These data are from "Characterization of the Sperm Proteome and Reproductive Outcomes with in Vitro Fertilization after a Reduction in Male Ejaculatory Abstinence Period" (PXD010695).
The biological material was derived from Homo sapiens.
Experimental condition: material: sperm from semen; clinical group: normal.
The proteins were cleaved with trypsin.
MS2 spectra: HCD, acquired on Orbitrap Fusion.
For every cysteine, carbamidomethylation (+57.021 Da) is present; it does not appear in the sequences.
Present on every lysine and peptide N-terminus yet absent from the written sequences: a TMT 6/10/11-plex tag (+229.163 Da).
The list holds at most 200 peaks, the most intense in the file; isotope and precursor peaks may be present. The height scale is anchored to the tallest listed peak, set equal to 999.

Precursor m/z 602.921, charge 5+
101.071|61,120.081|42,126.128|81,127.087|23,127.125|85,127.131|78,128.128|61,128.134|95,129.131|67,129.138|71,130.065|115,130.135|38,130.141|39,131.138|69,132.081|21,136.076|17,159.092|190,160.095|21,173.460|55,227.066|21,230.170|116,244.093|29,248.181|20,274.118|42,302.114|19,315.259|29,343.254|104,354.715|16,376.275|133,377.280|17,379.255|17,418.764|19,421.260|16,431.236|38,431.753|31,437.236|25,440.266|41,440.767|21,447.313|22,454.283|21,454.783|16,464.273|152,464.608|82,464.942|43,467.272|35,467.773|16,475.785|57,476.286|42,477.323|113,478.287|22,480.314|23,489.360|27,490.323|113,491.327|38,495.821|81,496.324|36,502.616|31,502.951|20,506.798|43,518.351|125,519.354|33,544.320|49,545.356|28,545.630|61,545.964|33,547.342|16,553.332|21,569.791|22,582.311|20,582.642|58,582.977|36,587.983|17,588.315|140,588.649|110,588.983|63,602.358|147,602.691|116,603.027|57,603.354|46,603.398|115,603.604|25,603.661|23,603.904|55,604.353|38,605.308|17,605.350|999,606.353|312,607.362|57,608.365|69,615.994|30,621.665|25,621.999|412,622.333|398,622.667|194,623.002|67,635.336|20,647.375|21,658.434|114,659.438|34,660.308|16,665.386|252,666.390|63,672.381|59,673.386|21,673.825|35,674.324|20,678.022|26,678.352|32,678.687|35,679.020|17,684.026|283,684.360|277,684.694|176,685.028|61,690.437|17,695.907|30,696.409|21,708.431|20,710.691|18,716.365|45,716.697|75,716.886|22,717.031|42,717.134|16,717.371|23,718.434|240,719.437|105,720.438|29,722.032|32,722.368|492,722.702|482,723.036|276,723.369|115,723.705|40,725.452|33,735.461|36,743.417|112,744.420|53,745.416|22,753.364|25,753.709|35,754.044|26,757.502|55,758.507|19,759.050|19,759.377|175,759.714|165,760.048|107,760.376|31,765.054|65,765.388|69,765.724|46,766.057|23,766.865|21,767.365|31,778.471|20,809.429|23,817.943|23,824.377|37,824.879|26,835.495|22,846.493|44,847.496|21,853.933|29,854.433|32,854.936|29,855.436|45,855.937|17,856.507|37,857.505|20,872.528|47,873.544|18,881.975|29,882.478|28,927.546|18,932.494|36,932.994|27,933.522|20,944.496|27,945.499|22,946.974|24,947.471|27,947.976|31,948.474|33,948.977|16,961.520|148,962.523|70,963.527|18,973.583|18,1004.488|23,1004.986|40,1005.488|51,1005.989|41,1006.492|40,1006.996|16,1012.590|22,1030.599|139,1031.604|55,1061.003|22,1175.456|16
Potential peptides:
1) IFDLQDWTQEDERDKDAAK (secure, 99%)
Monoisotopic mass: 3009.5652 Da; Explained intensity: 64%; Bonds covered: 17 of 18; Measured neutral mass: 3009.569 Da; Residues the ladder does not order: K15-D16
Annotated peaks: 101.071 Imm-Q | 120.081 Imm-F | 126.128 reporter | 127.125 reporter | 127.131 reporter | 128.128 reporter | 128.134 reporter | 129.131 reporter | 129.138 reporter | 130.135 reporter | 130.141 reporter | 131.138 reporter | 159.092 Imm-W | 160.095 Imm-W+i | 230.170 whole tag | 244.093 internal QD | 274.118 internal DW-CO | 302.114 internal DW | 315.259 a(1) | 343.254 b(1) | 376.275 y(1) | 377.280 y(1)+i | 421.260 y(7)(3+) | 447.313 y(2) | 464.273 y(8)(3+) | 464.608 y(8)(3+)+i | 464.942 y(8)(3+)+2i | 490.323 b(2) | 491.327 b(2)+i | 495.821 y(5)(2+) | 496.324 y(5)(2+)+i | 502.616 y(9)(3+) | 502.951 y(9)(3+)+i | 518.351 y(3) | 519.354 y(3)+i | 545.630 y(10)(3+) | 545.964 y(10)(3+)+i | 553.332 y(6)(2+) | 588.315 y(11)(3+) | 588.649 y(11)(3+)+i | 588.983 y(11)(3+)+2i | 605.350 b(3) | 606.353 b(3)+i | 607.362 b(3)+2i | 621.999 y(12)(3+) | 622.333 y(12)(3+)+i | 622.667 y(12)(3+)+2i | 623.002 y(12)(3+)+3i | 684.026 y(13)(3+) | 684.360 y(13)(3+)+i | 684.694 y(13)(3+)+2i | 685.028 y(13)(3+)+3i | 690.437 a(4) | 695.907 y(8)(2+) | 696.409 y(8)(2+)+i | 718.434 b(4) | 719.437 b(4)+i | 720.438 b(4)+2i | 722.368 y(14)(3+) | 722.702 y(14)(3+)+i | 723.036 y(14)(3+)+2i | 723.369 y(14)(3+)+3i | 744.420 internal RDKD | 765.054 y(15)(3+) | 765.388 y(15)(3+)+i | 765.724 y(15)(3+)+2i | 766.057 y(15)(3+)+3i | 809.429 y(10)-NH3(2+) | 817.943 y(10)(2+) | 846.493 b(5) | 847.496 b(5)+i | 855.436 b(17)(3+) | 881.975 y(11)(2+) | 882.478 y(11)(2+)+i | 932.494 y(12)(2+) | 932.994 y(12)(2+)+i | 933.522 a(6) | 944.496 b(6)-NH3 | 945.499 b(6)-NH3+i | 961.520 b(6) | 962.523 b(6)+i | 963.527 b(6)+2i